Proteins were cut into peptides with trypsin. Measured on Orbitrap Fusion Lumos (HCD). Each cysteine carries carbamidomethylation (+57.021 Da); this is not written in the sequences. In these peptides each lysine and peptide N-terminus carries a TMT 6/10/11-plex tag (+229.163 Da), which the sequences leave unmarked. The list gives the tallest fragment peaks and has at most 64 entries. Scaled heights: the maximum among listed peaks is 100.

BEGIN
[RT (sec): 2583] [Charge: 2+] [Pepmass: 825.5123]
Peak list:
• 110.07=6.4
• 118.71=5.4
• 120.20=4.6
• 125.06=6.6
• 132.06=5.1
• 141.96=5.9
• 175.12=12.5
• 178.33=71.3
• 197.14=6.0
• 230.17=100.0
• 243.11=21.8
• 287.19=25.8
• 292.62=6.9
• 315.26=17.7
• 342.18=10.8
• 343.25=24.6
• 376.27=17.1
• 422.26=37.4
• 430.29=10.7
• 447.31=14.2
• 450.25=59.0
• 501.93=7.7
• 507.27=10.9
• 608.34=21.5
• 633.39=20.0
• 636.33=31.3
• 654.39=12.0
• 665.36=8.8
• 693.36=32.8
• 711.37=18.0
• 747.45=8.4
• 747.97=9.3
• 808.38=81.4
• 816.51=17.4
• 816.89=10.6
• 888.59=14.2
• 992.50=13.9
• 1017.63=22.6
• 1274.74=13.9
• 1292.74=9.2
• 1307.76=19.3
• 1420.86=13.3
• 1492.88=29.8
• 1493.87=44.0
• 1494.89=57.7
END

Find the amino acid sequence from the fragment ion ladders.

The precursor appears at m/z 825.5123 with charge 2+; its neutral mass is 1649.010 Da.

We read the y series from the C-terminus, starting from water plus a proton (19.018):
y1 376.27: +357.25 = K(+229.16)
y2 447.31: +71.04 = A
y3 633.39: +186.08 = W
y(n) 1307.76: +674.37 = a gap that this step does not resolve
End of the y ladder to MH+: 342.26 = L/I with the terminal +229.16

Start at 1.007 (a proton) and follow the b series from the N-terminus:
b1 343.25: +342.24 = L/I with the terminal +229.16
b2 430.29: +87.04 = S
b4 888.59: +458.30 = a gap consistent with K(+229.16) + T
b5 1017.63: +129.04 = E
b7 1274.74: +257.11 = a gap consistent with A + W, or E + Q
Remaining mass between the last b ion and MH+ - H2O: 357.27 = K(+229.16)

Sequence with mass gaps: LS[458.30]EWAK. Any L could be I.

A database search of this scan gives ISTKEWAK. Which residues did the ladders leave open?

TK(tmt) weighs 458.306, for the gap of 458.30.
Whole peptide: calculated 1649.012 Da, measured 1649.010.

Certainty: 0.99
Ions assigned: 230.17: tag ion, 315.26: a1, 343.25: b1, 376.27: y1, 430.29: b2, 447.31: y2, 633.39: y3, 654.39: y7++, 816.51: precursor-H2O++, 888.59: b4, 1017.63: b5, 1274.74: b7, 1307.76: y7